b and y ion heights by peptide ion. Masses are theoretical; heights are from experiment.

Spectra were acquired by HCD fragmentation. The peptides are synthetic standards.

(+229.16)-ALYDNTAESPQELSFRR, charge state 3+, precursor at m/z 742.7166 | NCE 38
175.119 78 (y1), 239.648 3 (y3++), 283.164 6 (y4++),
301.207 52 (b1), 331.220 3 (y2), 339.706 36 (y5++),
404.227 6 (y6++), 414.291 67 (b2), 468.257 10 (y7++),
478.288 3 (y3), 516.783 57 (y8++), 560.299 82 (y9++),
565.320 9 (y4), 577.355 40 (b3), 624.820 7 (y10++),
660.339 7 (y11++), 678.405 12 (y5), 692.382 100 (b4),
710.863 4 (y12++), 767.884 52 (y13++), 806.425 48 (b5),
807.447 24 (y6), 825.398 6 (y14++), 906.929 7 (y15++),
907.472 28 (b6), 935.506 4 (y7), 963.471 13 (y16++),
978.509 18 (b7), 1026.515 10 (b16++), 1032.558 10 (y8),
1107.552 16 (b8), 1119.591 4 (y9), 1194.584 9 (b9),
1248.633 3 (y10)

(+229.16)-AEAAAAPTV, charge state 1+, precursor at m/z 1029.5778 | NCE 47
219.134 5 (y2), 301.207 38 (b1), 316.187 2 (y3),
430.250 100 (b2), 501.287 77 (b3), 572.324 44 (b4),
643.361 6 (b5)

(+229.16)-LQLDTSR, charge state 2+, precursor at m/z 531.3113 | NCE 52
175.119 100 (y1), 262.151 16 (y2), 343.254 66 (b1),
363.199 83 (y3), 471.313 80 (b2), 478.226 5 (y4),
584.397 11 (b3), 591.310 4 (y5), 699.424 34 (b4),
719.368 4 (y6)

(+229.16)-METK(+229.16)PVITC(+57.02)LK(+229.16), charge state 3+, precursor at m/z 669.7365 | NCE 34
325.199 4 (y3++), 361.211 19 (b1), 375.723 2 (y4++),
376.276 40 (y1), 474.783 100 (b4++), 489.360 24 (y2),
490.253 24 (b2), 523.309 10 (b5++), 530.325 4 (y7++),
572.844 98 (b6++), 591.301 9 (b3), 629.386 84 (b7++),
649.390 35 (y3), 679.910 29 (b8++), 708.954 10 (y8++),
750.438 70 (y4), 759.478 21 (y9++), 816.467 10 (b10++),
823.999 18 (y10++), 863.522 28 (y5), 948.559 8 (b4),
962.591 4 (y6), 1059.643 39 (y7), 1144.680 2 (b6),
1257.764 3 (b7), 1358.812 2 (b8)

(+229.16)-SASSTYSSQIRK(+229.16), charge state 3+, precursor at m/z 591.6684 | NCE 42
266.692 5 (y2++), 317.202 38 (b1), 323.234 11 (y3++),
376.276 97 (y1), 387.263 8 (y4++), 388.239 36 (b2),
430.779 8 (y5++), 474.295 5 (y6++), 475.271 30 (b3),
532.377 5 (y2), 555.827 8 (y7++), 562.303 42 (b4),
606.351 8 (y8++), 649.867 21 (y9++), 663.351 100 (b5),
693.383 41 (y10++), 699.365 16 (b11++), 728.901 41 (y11++),
826.414 30 (b6), 860.552 12 (y5), 913.446 15 (b7),
947.584 18 (y6), 1000.478 14 (b8), 1110.647 10 (y7),
1128.537 10 (b9), 1211.695 7 (y8), 1385.759 10 (y10)

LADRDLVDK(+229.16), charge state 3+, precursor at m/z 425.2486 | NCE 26
185.128 6 (b2), 246.155 6 (y2++), 286.145 7 (b5++),
295.689 2 (y3++), 342.687 3 (b6++), 376.276 37 (y1),
487.795 6 (y6++), 491.303 100 (y2), 545.309 52 (y7++),
571.283 20 (b5), 580.827 95 (y8++), 590.371 11 (y3),
684.367 56 (b6), 703.455 1 (y4), 783.436 4 (b7)

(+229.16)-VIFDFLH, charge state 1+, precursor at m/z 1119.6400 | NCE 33
156.077 11 (y1), 269.161 5 (y2), 329.239 28 (b1),
442.323 24 (b2), 589.391 13 (b3), 678.325 5 (y5),
704.418 100 (b4), 791.409 6 (y6), 851.486 60 (b5),
964.570 36 (b6)

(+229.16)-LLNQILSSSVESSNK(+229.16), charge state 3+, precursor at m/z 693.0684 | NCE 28
376.276 27 (y1), 397.216 5 (y5++), 490.319 41 (y2),
570.381 4 (b3), 577.351 46 (y3), 664.383 84 (y4),
698.440 49 (b4), 793.425 100 (y5), 811.524 61 (b5),
892.494 26 (y6), 924.608 46 (b6), 979.526 8 (y7),
1011.640 14 (b7), 1066.558 7 (y8), 1098.672 7 (b8),
1153.590 13 (y9), 1185.704 8 (b9), 1266.674 6 (y10)

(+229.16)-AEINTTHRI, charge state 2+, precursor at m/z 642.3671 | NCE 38
288.203 22 (y2), 301.207 53 (b1), 425.262 31 (y3),
430.250 85 (b2), 498.769 18 (b7++), 543.334 36 (b3),
576.820 100 (b8++), 657.377 44 (b4), 741.400 51 (y6),
758.425 65 (b5), 854.484 57 (y7), 859.472 82 (b6),
983.527 41 (y8), 996.531 44 (b7)

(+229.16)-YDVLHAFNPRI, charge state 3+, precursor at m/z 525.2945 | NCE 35
385.256 16 (y3), 393.234 5 (b1), 427.735 41 (y7++),
429.240 45 (b5++), 464.758 17 (b6++), 484.277 2 (y8++),
499.299 15 (y4), 508.260 70 (b2), 533.811 3 (y9++),
538.292 3 (b7++), 595.314 6 (b8++), 607.329 81 (b3),
646.367 52 (y5), 717.404 79 (y6), 720.413 100 (b4),
854.463 18 (y7), 967.547 1 (y8)

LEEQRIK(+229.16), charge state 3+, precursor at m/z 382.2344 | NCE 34
243.134 4 (b2), 323.234 3 (y3++), 376.276 27 (y1),
387.263 30 (y4++), 451.785 62 (y5++), 489.360 10 (y2),
516.306 100 (y6++)

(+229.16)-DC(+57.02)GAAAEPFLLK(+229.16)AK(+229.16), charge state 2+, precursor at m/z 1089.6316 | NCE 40
345.197 63 (b1), 376.276 100 (y1), 447.313 41 (y2),
505.228 18 (b2), 562.249 33 (b3), 633.286 88 (b4),
704.323 98 (b5), 775.361 81 (b6), 804.571 38 (y3),
904.403 98 (b7), 917.655 19 (y4), 1030.739 18 (y5),
1148.524 22 (b9), 1261.608 19 (b10), 1274.860 51 (y7)

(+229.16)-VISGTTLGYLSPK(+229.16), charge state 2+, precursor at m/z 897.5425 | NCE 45
329.239 100 (b1), 376.276 34 (y1), 442.323 39 (b2),
473.328 68 (y2), 529.355 20 (b3), 560.361 16 (y3),
586.376 16 (b4), 673.445 4 (y4), 687.424 19 (b5),
788.472 17 (b6), 836.508 1 (y5), 893.529 2 (y6),
901.556 6 (b7), 958.577 13 (b8), 1121.640 2 (b9)

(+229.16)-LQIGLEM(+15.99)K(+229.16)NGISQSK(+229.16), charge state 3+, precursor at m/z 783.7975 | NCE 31
343.254 67 (b1), 376.276 50 (y1), 463.308 17 (y2),
471.313 67 (b2), 584.397 50 (b3), 591.366 17 (y3),
641.418 17 (b4), 660.406 33 (y8++), 678.398 83 (y4),
694.423 17 (b8++), 733.924 33 (y9++), 751.444 67 (b9++),
779.955 17 (b10++), 836.497 50 (b11++), 848.504 33 (y6),
883.498 100 (y12++), 940.040 33 (y13++), 962.547 33 (y7),
1004.069 67 (y14++)